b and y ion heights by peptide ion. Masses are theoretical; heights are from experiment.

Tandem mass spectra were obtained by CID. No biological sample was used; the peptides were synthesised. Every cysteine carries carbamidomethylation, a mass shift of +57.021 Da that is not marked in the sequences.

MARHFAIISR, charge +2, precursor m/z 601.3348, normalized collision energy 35
843.484;100 <y7>
706.425;42 <y6>
827.435;40 <b7>
559.356;39 <y5>
359.186;33 <b3>
940.519;28 <b8>
414.221;26 <b7 2+>
357.679;19 <b6 2+>
714.350;19 <b6>
1027.551;19 <b9>
422.245;17 <y7 2+>
488.319;16 <y4>
500.296;16 <y8 2+>
470.763;14 <b8 2+>
535.815;14 <y9 2+>
375.235;12 <y3>
514.279;11 <b9 2+>
175.119;10 <y1>
496.245;9 <b4>
262.151;7 <y2>
643.313;6 <b5>
999.585;5 <y8>
203.085;3 <b2>
322.160;3 <b5 2+>

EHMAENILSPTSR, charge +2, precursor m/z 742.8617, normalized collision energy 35
547.283;100 <y5>
460.251;69 <y4>
660.367;67 <y6>
938.440;55 <b8>
1218.615;50 <y11>
1087.574;40 <y10>
825.356;36 <b7>
887.495;33 <y8>
1025.472;33 <b9>
1016.537;31 <y9>
398.149;17 <b3>
712.272;17 <b6>
678.340;14 <y12 2+>
773.452;14 <y7>
598.229;12 <b5>
267.109;10 <b2>
469.186;5 <b4>
655.806;5 <b12 2+>
612.290;2 <b11 2+>

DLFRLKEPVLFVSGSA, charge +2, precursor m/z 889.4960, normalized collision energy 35
844.972;100 <b15 2+>
773.467;25 <b6>
729.429;19 <b12 2+>
1211.715;18 <b10>
831.983;16 <y15 2+>
902.509;14 <b7>
549.819;11 <b9 2+>
775.440;11 <y14 2+>
1098.631;11 <b9>
779.430;10 <y8>
876.483;9 <y9>
1358.783;9 <b11>
645.372;6 <b5>
801.456;6 <b14 2+>
532.288;5 <b4>
567.277;4 <y6>
679.895;4 <b11 2+>
680.361;4 <y7>
1005.525;4 <y10>
420.209;2 <y5>
500.285;2 <b8 2+>
1133.620;2 <y11>
1457.851;2 <b12>
321.140;1 <y4>
606.361;1 <b10 2+>
1246.704;1 <y12>

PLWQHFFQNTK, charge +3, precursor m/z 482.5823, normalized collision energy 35
618.301;100 <y9 2+>
674.844;28 <y10 2+>
637.330;21 <y5>
784.399;13 <y6>
331.674;12 <b5 2+>
662.341;11 <b5>
461.233;9 <y7 2+>
211.144;8 <b2>
921.458;8 <y7>
405.208;6 <b6 2+>
392.703;5 <y6 2+>
525.282;5 <b4>
490.262;4 <y4>
599.793;4 <b9 2+>
362.203;2 <y3>
397.223;2 <b3>
542.772;2 <b8 2+>
650.317;2 <b10 2+>